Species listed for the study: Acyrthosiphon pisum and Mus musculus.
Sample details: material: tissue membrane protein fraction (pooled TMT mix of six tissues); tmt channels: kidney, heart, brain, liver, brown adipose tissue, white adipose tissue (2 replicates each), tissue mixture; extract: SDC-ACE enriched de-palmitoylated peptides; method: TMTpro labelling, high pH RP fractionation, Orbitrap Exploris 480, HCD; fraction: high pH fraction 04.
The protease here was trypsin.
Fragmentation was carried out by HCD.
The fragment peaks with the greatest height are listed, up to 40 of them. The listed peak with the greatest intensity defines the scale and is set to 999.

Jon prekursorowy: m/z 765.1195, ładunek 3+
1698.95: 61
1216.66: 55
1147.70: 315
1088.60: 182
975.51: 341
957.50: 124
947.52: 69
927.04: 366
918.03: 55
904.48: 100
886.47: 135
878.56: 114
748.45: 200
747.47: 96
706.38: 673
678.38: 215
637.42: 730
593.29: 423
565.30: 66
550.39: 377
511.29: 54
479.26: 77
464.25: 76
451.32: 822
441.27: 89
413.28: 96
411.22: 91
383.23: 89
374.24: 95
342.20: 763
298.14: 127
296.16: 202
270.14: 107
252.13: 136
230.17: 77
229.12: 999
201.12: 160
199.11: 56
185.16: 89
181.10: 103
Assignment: VELVPPTPAEIPTAIQSVK(tmtpro)
Match probability: 0.90
Matched intensity: 75%
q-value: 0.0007
Protein: ATP synthase F(0) complex subunit g, mitochondrial (Atp5mg, Q9CPQ8)
Organism: Mus musculus
Neutral mass: 2292.337 Da
Ions assigned:
1698.95: 61 [unassigned]
1216.66: 55 [unassigned]
1147.70: 315 [y(8)+]
1088.60: 182 [unassigned]
975.51: 341 [unassigned]
957.50: 124 [unassigned]
947.52: 69 [unassigned]
927.04: 366 [y(15)++]
918.03: 55 [y(15)-H2O++]
904.48: 100 [unassigned]
886.47: 135 [unassigned]
878.56: 114 [y(5)+]
748.45: 200 [y(4)-NH3+]
747.47: 96 [y(4)-H2O+]
706.38: 673 [unassigned]
678.38: 215 [unassigned]
637.42: 730 [y(3)+]
593.29: 423 [int(PPTPAE)]
565.30: 66 [unassigned]
550.39: 377 [y(2)+]
511.29: 54 [int(PTAIQ)]
479.26: 77 [unassigned]
464.25: 76 [int(PPTPA)]
451.32: 822 [y(1)+]
441.27: 89 [b(4)+]
413.28: 96 [a(4)+]
411.22: 91 [int(PAEI)]
383.23: 89 [int(IPTA)]
374.24: 95 [y(4)-H2O++]
342.20: 763 [b(3)+]
298.14: 127 [int(PAE)]
296.16: 202 [int(PPT)]
270.14: 107 [int(TPA)]
252.13: 136 [int(TPA-H2O)]
230.17: 77 [unassigned]
229.12: 999 [b(2)+]
201.12: 160 [a(2)+]
199.11: 56 [int(PT)]
185.16: 89 [unassigned]
181.10: 103 [int(PT-H2O)]